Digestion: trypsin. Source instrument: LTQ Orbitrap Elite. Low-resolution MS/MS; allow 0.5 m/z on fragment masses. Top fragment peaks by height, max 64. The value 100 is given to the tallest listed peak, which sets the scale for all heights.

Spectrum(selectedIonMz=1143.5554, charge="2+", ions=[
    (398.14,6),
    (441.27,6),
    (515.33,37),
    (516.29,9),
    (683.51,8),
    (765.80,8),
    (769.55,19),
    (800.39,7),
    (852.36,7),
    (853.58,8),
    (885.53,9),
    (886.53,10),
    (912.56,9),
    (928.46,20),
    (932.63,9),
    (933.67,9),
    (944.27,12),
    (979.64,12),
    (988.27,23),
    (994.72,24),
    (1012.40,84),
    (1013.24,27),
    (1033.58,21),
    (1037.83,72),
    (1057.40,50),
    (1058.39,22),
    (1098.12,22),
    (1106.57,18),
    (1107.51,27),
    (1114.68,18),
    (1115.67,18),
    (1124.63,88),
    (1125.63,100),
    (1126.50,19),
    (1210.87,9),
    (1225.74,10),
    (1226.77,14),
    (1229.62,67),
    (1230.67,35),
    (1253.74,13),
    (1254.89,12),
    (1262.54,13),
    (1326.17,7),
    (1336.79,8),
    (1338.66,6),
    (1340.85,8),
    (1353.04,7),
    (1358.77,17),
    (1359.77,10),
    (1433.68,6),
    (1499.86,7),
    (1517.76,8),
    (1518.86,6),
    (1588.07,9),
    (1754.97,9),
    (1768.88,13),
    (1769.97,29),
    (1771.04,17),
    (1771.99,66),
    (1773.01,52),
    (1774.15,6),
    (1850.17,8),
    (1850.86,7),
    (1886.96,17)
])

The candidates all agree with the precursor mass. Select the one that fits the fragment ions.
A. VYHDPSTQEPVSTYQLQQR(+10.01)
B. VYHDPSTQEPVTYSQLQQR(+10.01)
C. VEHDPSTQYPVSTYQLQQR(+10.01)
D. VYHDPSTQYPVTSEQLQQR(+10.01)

Candidate B, VYHDPSTQEPVTYSQLQQR(+10.01).

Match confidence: very strong
Peak labels: 441.27 [y3], 769.55 [y6], 932.63 [y7], 1033.58 [y8], 1229.62 [y10], 1358.77 [y11], 1588.07 [y13], 1771.99 [y15], 886.53 [y15^2+], 1886.96 [y16], 944.27 [y16^2+], 1012.40 [y17^2+], 515.33 [b4], 800.39 [b7], 928.46 [b8], 1057.40 [b9], 1253.74 [b11], 1517.76 [b13], 1114.68 [y9-H2O], 1754.97 [y15-NH3], 1336.79 [b12-H2O], 1499.86 [b13-H2O], 516.29 [b4 13C], 1058.39 [b9 13C], 1230.67 [y10 13C], 1254.89 [b11 13C], 1359.77 [y11 13C], 1518.86 [b13 13C], 1773.01 [y15 13C]